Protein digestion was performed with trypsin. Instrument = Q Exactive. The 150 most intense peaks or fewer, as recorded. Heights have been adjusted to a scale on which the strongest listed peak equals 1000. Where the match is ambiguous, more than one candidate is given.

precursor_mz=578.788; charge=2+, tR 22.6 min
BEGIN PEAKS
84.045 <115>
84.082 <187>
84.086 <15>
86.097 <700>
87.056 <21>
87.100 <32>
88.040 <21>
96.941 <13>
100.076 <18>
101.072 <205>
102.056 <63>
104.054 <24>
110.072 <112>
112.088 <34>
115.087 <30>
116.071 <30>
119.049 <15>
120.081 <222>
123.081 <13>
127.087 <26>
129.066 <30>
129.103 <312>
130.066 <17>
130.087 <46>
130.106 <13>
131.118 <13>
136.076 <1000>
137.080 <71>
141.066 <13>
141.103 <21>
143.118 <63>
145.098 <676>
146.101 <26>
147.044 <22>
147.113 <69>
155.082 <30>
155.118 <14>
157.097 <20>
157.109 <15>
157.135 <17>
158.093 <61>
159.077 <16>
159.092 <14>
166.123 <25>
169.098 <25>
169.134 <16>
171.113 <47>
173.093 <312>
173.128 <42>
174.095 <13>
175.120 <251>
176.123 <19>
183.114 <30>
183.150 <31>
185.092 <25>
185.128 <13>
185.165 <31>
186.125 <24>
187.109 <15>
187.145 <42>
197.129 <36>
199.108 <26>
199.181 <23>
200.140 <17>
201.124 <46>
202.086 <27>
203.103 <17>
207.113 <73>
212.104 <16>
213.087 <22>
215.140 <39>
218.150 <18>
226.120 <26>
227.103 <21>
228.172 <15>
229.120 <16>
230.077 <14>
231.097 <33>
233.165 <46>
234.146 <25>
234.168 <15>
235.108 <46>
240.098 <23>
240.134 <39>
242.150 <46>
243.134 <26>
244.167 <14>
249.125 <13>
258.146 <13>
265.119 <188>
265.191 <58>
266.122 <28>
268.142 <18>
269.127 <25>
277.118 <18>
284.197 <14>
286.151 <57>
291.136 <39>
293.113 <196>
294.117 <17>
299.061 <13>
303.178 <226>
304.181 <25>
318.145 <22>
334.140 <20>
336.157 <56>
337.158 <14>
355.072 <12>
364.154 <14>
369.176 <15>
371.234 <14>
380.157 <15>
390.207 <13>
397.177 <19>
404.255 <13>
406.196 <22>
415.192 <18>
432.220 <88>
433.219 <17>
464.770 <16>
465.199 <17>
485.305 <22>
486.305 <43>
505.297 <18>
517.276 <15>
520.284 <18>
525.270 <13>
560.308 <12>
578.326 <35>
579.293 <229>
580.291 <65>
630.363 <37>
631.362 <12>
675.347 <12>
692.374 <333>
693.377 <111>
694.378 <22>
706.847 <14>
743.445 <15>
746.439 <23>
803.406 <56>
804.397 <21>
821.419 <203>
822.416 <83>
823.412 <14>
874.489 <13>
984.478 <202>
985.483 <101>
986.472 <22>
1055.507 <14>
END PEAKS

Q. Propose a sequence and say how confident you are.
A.
1. TAYELFEQR, firm, 99%

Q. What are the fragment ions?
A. y1 175.12 | y2 303.18 | y3 432.22 | y5 692.37 | y6 821.42 | y7 984.48 | b2 173.09 | b3 336.16 | b4 465.20 | y1-H2O 157.11 | y1-NH3 158.09 | y2-NH3 286.15 | y3-NH3 415.19 | y5-NH3 675.35 | y6-H2O 803.41 | y6-NH3 804.40 | b2-H2O 155.08 | b3-H2O 318.15 | a2 145.10 | AY-CO internal 207.11 | EL-CO internal 215.14 | AY internal 235.11 | EL internal 243.13 | FE-CO internal 249.13 | YE-CO internal 265.12 | FE internal 277.12 | YE internal 293.11 | AYE internal 364.15 | YEL internal 406.20 | immonium E-H2O 84.05 | immonium L/I 86.10 | immonium Q 101.07 | immonium E 102.06 | immonium R-NH3 112.09 | immonium F 120.08 | immonium Y 136.08 | immonium L/I M+1 87.10 | immonium Y M+1 137.08 | a2 M+1 146.10 | b2 M+1 174.10 | y1 M+1 176.12 | YE-CO internal M+1 266.12 | YE internal M+1 294.12 | y2 M+1 304.18 | b3 M+1 337.16 | y5 M+1 693.38 | y5 M+2 694.38 | y6 M+1 822.42 | y7 M+1 985.48

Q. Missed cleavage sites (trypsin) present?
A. Count: 0.

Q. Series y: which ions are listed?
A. y1, y2, y3, y5, y6 and y7.

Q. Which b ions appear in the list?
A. b2, b3 and b4.

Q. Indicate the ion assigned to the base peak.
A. m/z 136.076 corresponds to immonium Y, i.e. the immonium ion of tyrosine.